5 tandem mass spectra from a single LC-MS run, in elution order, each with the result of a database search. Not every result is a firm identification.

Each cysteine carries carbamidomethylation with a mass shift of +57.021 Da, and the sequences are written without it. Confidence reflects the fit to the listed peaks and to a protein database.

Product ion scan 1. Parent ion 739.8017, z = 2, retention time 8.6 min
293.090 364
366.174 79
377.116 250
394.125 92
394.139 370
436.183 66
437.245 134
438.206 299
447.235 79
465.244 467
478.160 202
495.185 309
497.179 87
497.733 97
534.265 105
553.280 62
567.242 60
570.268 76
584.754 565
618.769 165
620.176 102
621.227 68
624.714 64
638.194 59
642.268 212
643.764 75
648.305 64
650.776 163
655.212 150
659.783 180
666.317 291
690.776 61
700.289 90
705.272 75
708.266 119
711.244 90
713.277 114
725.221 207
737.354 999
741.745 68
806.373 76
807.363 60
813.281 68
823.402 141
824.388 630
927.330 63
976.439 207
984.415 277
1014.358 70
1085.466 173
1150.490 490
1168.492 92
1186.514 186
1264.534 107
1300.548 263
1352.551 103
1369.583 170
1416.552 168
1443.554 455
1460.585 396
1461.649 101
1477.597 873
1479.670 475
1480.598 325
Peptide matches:
#1 HDIVSNASCTTNC: 99%
Peak identities:
293.090 364 y2
366.174 79 b3
377.116 250 y3-NH3
394.125 92 none
394.139 370 y3
436.183 66 none
437.245 134 none
438.206 299 none
447.235 79 b4-H2O
465.244 467 b4
478.160 202 y4-NH3
495.185 309 y4
497.179 87 none
497.733 97 none
534.265 105 b5-H2O
553.280 62 none
567.242 60 none
570.268 76 none
584.754 565 b11-H2O(2+)
618.769 165 none
620.176 102 none
621.227 68 none
624.714 64 none
638.194 59 y5-NH3
642.268 212 b12-NH3(2+)
643.764 75 none
648.305 64 b6-H2O
650.776 163 b12(2+)
655.212 150 y5
659.783 180 none
666.317 291 b6
690.776 61 none
700.289 90 none
705.272 75 none
708.266 119 none
711.244 90 none
713.277 114 none
725.221 207 y6-NH3
737.354 999 b7
741.745 68 none
806.373 76 b8-H2O
807.363 60 b8-NH3
813.281 68 y7
823.402 141 none
824.388 630 b8
927.330 63 y8
976.439 207 none
984.415 277 b9
1014.358 70 y9
1085.466 173 b10
1150.490 490 none
1168.492 92 b11-H2O
1186.514 186 b11
1264.534 107 none
1300.548 263 b12
1352.551 103 none
1369.583 170 none
1416.552 168 none
1443.554 455 none
1460.585 396 none
1461.649 101 none
1477.597 873 none
1479.670 475 none
1480.598 325 none

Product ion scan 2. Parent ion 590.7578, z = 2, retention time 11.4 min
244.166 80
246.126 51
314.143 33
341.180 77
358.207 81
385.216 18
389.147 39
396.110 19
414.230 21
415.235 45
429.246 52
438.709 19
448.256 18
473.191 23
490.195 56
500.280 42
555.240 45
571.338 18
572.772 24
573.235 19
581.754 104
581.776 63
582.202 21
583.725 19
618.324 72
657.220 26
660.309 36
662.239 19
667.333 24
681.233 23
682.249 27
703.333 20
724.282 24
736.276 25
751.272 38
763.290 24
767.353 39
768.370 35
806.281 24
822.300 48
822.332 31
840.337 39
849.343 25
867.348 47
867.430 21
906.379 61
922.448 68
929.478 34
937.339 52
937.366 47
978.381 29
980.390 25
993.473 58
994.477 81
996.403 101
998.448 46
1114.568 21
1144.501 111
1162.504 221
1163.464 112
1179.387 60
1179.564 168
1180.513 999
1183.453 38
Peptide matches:
#1 CLDMCAAPGGK with an M+1 precursor: 80%
#2 other: 20%
Peak identities:
244.166 80 none
246.126 51 a2
314.143 33 none
341.180 77 y4-NH3
358.207 81 y4
385.216 18 none
389.147 39 b3
396.110 19 none
414.230 21 none
415.235 45 none
429.246 52 y5
438.709 19 none
448.256 18 none
473.191 23 none
490.195 56 none
500.280 42 y6
555.240 45 none
571.338 18 none
572.772 24 none
573.235 19 none
581.754 104 none
581.776 63 none
582.202 21 none
583.725 19 none
618.324 72 none
657.220 26 none
660.309 36 y7
662.239 19 none
667.333 24 none
681.233 23 none
682.249 27 none
703.333 20 none
724.282 24 none
736.276 25 none
751.272 38 none
763.290 24 none
767.353 39 none
768.370 35 none
806.281 24 none
822.300 48 b7
822.332 31 none
840.337 39 none
849.343 25 none
867.348 47 none
867.430 21 none
906.379 61 y9
922.448 68 none
929.478 34 none
937.339 52 none
937.366 47 none
978.381 29 none
980.390 25 none
993.473 58 none
994.477 81 none
996.403 101 none
998.448 46 none
1114.568 21 none
1144.501 111 none
1162.504 221 none
1163.464 112 none
1179.387 60 none
1179.564 168 none
1180.513 999 none
1183.453 38 none

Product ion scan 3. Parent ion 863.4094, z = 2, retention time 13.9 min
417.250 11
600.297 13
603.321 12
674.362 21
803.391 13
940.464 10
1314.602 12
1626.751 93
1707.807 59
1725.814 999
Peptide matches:
#1 VPSGASTGEHEAWELR: 90%
Peak identities:
417.250 11 y3
600.297 13 b7
603.321 12 y4
674.362 21 y5
803.391 13 y6
940.464 10 y7
1314.602 12 y11
1626.751 93 y15
1707.807 59 none
1725.814 999 p

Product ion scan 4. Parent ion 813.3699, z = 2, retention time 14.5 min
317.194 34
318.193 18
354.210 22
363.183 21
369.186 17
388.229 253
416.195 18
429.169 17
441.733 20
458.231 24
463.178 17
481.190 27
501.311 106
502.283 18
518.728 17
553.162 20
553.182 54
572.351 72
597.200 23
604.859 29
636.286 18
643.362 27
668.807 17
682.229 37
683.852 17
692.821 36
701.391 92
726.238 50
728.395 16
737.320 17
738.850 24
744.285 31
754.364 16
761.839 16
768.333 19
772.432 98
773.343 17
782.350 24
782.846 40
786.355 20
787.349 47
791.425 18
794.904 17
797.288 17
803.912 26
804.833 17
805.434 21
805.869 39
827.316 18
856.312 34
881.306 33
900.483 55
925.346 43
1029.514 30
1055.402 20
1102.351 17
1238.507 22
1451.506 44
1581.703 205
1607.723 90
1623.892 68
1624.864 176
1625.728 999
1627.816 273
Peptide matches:
#1 NELTDEQAEAIAAAR with an aluminium ion in place of three protons (+23.958 Da) (unlocalised): 90%
Peak identities:
317.194 34 y3
318.193 18 none
354.210 22 none
363.183 21 none
369.186 17 none
388.229 253 y4
416.195 18 none
429.169 17 none
441.733 20 none
458.231 24 b4
463.178 17 none
481.190 27 none
501.311 106 y5
502.283 18 none
518.728 17 none
553.162 20 none
553.182 54 none
572.351 72 y6
597.200 23 b5
604.859 29 none
636.286 18 none
643.362 27 none
668.807 17 none
682.229 37 none
683.852 17 none
692.821 36 none
701.391 92 y7
726.238 50 b6
728.395 16 none
737.320 17 none
738.850 24 none
744.285 31 none
754.364 16 none
761.839 16 none
768.333 19 none
772.432 98 y8
773.343 17 none
782.350 24 none
782.846 40 none
786.355 20 none
787.349 47 none
791.425 18 none
794.904 17 none
797.288 17 none
803.912 26 none
804.833 17 none
805.434 21 none
805.869 39 none
827.316 18 none
856.312 34 none
881.306 33 none
900.483 55 y9
925.346 43 b8
1029.514 30 y10
1055.402 20 none
1102.351 17 none
1238.507 22 b11
1451.506 44 none
1581.703 205 none
1607.723 90 none
1623.892 68 none
1624.864 176 none
1625.728 999 p
1627.816 273 none

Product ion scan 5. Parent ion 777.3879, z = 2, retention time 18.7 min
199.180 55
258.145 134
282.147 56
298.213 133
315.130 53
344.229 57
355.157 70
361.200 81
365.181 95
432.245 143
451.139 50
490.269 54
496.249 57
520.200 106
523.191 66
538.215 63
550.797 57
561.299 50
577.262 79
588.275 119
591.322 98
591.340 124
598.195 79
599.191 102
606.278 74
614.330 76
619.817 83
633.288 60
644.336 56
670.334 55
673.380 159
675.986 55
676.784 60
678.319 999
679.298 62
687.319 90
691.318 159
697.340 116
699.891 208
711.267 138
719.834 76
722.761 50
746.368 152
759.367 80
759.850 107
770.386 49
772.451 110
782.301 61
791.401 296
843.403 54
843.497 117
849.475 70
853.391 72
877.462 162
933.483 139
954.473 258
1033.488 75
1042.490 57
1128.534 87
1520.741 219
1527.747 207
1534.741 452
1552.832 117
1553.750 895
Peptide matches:
#1 LSDEEIAVLQADVK + an aluminium ion in place of three protons (+23.958 Da) (site open): 40%
#2 other: 60%
Peak identities:
199.180 55 none
258.145 134 none
282.147 56 none
298.213 133 none
315.130 53 none
344.229 57 none
355.157 70 none
361.200 81 none
365.181 95 none
432.245 143 y4
451.139 50 none
490.269 54 none
496.249 57 none
520.200 106 none
523.191 66 none
538.215 63 none
550.797 57 none
561.299 50 none
577.262 79 none
588.275 119 none
591.322 98 none
591.340 124 none
598.195 79 b5
599.191 102 none
606.278 74 none
614.330 76 none
619.817 83 y11(2+)
633.288 60 none
644.336 56 none
670.334 55 none
673.380 159 y6
675.986 55 none
676.784 60 none
678.319 999 none
679.298 62 none
687.319 90 none
691.318 159 none
697.340 116 none
699.891 208 none
711.267 138 b6
719.834 76 none
722.761 50 none
746.368 152 none
759.367 80 none
759.850 107 none
770.386 49 none
772.451 110 y7
782.301 61 b7
791.401 296 none
843.403 54 none
843.497 117 y8
849.475 70 none
853.391 72 none
877.462 162 none
933.483 139 none
954.473 258 none
1033.488 75 none
1042.490 57 none
1128.534 87 none
1520.741 219 none
1527.747 207 none
1534.741 452 none
1552.832 117 none
1553.750 895 p

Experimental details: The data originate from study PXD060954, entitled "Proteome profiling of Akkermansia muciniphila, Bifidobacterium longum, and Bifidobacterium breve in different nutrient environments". Biological source: Akkermansia muciniphila ATCC BAA-835. Cell pellets lysed in 8 M urea, reduced, FASP alkylation and trypsin digestion, C18 ZipTip desalting; nanoElute C18 (25 cm Aurora) separation on a timsTOF Pro in positive DDA-PASEF mode; spectral counting (NSAF) quantification. Sample conditions: strain: ATCC BAA-835; treatment: monoculture; medium: BHI base medium; material: cell pellet; time: 24 h. Peptides were generated by digestion with trypsin. MS used: timsTOF Pro.